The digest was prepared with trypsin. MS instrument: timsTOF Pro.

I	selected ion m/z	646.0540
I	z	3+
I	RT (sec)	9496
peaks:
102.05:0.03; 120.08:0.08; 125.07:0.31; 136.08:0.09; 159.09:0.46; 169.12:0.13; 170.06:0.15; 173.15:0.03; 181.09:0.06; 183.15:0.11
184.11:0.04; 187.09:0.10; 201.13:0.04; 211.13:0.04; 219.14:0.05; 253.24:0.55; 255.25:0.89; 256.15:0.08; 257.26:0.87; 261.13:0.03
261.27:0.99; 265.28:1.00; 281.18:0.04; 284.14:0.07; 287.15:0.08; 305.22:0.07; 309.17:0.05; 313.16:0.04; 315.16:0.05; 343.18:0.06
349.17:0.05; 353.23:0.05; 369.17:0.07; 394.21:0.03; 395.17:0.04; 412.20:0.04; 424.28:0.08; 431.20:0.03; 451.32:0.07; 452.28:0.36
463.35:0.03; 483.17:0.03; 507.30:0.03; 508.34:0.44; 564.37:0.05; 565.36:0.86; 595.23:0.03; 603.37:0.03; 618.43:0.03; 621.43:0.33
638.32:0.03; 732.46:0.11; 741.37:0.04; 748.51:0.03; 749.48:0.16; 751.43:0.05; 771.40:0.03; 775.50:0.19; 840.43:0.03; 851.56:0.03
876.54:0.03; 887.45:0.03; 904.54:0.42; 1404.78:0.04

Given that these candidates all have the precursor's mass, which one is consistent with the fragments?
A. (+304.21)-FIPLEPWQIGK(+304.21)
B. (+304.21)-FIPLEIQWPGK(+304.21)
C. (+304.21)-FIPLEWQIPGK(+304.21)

(+304.21)-FIPLEPWQIGK(+304.21), option A. Ion matches (b and y): 8 for A, 6 for B and 6 for C.

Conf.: secure
Annotation: imm. F (120.08), imm. W (159.09), a1 (424.28), y1 (451.32), b1 (452.28), y2 (508.34), b2 (565.36), y3 (621.43), y4-NH3 (732.46), y4 (749.48), b4 (775.50), a5 (876.54), b5 (904.54)